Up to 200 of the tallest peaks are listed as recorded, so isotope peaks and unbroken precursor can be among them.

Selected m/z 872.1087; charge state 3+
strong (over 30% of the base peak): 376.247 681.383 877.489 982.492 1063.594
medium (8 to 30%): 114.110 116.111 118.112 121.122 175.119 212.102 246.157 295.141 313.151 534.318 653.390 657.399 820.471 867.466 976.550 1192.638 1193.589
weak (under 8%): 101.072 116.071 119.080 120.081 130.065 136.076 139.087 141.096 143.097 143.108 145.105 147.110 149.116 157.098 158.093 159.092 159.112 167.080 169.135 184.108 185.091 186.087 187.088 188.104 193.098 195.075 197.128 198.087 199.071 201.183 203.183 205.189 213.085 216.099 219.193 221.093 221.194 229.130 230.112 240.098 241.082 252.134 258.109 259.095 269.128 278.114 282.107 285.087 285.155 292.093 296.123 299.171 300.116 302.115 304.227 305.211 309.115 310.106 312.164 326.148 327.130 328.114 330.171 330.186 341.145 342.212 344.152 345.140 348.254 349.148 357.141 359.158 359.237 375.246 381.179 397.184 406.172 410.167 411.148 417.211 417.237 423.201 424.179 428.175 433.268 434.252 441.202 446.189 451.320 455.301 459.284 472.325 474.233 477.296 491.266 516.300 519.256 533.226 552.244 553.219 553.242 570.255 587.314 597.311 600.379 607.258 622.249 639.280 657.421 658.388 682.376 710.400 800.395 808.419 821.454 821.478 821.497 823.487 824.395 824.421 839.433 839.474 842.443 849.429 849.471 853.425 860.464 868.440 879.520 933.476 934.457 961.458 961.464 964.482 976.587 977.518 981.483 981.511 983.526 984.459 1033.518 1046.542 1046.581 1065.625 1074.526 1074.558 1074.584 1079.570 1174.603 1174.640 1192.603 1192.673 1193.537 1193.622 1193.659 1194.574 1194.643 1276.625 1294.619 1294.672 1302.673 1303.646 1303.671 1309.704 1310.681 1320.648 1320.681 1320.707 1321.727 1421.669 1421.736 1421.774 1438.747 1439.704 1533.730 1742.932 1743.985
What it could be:
1. [iTRAQ8plex]-ATGFWDPNTQESVGYGQLLAR, 0.99
Monoisotopic mass: 2613.3130 Da
Precursor mass error: -3.3 ppm
Matched intensity: 71%
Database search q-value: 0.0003
From protein: Epiplakin 1 (EPPK1, A0ABI7VST6)
Protein positions: 438-458
Taxon: Felis catus
Observed mass: 2613.304 Da
Stretches of unproven order: P7-N8
Fragment matches: 101.072: immonium Q, 114.110: tag reporter, 116.111: tag reporter, 118.112: tag reporter, 121.122: tag reporter, 136.076: immonium Y, 157.098: int VG, 158.093: y1-17, 159.092: immonium W, 175.119: y1, 184.108: int PN-28, 185.091: int DP-28, 186.087: int GQ, 187.088: int GQ+i, 188.104: int NT-28, 193.098: int GY-28, 198.087: int NT-18, 212.102: int PN, 213.085: int DP, 216.099: int NT, 221.093: int GY, 229.130: y2-17, 230.112: int TQ, 240.098: int QE-18, 246.157: y2, 258.109: int QE, 278.114: int GYG, 295.141: int PNT-18, 299.171: int GQL, 302.115: int WD, 305.211: tag ion, 313.151: int PNT, 327.130: int DPN, 341.145: int TQE-18, 342.212: y3-17, 345.140: int QES, 348.254: a1, 349.148: int YGQ, 359.158: int TQE, 359.237: y3, 376.247: b1, 406.172: int GYGQ, 428.175: int DPNT, 446.189: int TQES, 455.301: y4-17, 459.284: b2-18, 472.325: y4, 477.296: b2, 516.300: b3-18, 534.318: b3, 570.255: int PNTQE, 600.379: y5, 653.390: a4, 657.399: y6, 681.383: b4, 808.419: y15-17^2, 820.471: y7, 821.478: y7+i, 839.474: a5, 849.471: b5-18, 860.464: y8-17, 867.466: b5, 877.489: y8, 964.482: b6-18, 976.550: y9, 982.492: b6, 1046.581: y10-17, 1063.594: y10, 1174.640: y11-18, 1192.638: y11, 1193.589: b8, 1276.625: b9-18, 1294.619: b9, 1302.673: y12-18, 1303.671: y12-17, 1320.681: y12, 1421.736: y13, 1533.730: b11-18

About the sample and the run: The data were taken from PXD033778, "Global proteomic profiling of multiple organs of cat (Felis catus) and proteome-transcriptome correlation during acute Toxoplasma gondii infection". The sample is from Felis catus. Experimental condition: time: 7 days post-infection. The enzyme used for digestion was trypsin. Analysis was carried out on TripleTOF 5600.